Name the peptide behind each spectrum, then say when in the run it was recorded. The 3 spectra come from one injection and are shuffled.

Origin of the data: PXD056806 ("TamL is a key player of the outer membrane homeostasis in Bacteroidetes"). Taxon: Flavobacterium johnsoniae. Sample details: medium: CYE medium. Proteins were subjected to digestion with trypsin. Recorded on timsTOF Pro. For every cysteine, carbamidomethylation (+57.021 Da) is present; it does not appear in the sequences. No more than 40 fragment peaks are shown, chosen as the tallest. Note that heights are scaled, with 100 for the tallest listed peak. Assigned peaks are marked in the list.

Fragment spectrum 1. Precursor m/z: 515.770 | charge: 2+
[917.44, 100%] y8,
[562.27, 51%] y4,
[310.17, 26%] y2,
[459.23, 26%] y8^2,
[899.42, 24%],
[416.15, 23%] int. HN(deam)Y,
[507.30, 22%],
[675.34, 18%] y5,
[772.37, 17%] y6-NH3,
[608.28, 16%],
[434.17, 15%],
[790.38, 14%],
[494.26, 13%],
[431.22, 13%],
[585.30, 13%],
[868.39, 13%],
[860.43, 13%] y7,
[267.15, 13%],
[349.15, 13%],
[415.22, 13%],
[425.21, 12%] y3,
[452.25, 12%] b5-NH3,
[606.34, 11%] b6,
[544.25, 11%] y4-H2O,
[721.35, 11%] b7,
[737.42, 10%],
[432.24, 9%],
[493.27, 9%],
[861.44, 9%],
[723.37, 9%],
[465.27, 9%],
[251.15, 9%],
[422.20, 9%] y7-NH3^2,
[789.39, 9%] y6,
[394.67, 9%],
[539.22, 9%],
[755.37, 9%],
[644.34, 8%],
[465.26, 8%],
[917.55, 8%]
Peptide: IGANIHN(deam)YK
Certainty: almost certain, 99%
Recorded at 16.2 min

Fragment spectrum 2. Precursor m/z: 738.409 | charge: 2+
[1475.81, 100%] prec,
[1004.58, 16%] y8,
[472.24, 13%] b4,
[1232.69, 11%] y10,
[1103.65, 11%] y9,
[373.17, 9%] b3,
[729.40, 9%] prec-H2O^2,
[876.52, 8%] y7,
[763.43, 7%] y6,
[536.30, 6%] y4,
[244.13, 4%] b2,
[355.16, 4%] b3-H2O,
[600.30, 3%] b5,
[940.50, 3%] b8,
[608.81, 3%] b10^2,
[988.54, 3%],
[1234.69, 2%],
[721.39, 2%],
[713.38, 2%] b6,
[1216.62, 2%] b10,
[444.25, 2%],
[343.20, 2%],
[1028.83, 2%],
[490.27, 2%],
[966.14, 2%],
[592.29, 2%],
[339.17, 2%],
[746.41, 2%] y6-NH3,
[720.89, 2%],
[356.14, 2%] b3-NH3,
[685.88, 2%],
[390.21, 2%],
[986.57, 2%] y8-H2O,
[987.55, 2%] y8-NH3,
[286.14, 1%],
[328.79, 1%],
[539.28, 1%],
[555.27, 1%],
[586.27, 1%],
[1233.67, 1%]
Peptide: DKEVQINIFEIK
Certainty: almost certain, 99%
Recorded at 69.0 min

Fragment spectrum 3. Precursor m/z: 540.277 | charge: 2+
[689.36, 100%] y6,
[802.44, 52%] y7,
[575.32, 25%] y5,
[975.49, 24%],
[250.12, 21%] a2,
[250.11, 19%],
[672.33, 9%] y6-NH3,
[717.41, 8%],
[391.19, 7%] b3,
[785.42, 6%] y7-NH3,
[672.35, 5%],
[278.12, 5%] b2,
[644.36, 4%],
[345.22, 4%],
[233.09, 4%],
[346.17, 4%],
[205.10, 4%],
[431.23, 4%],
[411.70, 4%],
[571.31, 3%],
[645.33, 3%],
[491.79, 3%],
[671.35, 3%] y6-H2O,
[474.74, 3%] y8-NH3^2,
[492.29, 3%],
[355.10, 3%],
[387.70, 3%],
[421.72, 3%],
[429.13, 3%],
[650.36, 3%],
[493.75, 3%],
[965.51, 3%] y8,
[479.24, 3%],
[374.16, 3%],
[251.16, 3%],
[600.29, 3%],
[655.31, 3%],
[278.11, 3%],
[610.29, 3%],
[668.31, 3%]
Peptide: NYINTEVAR
Certainty: almost certain, 99%
Recorded at 44.7 min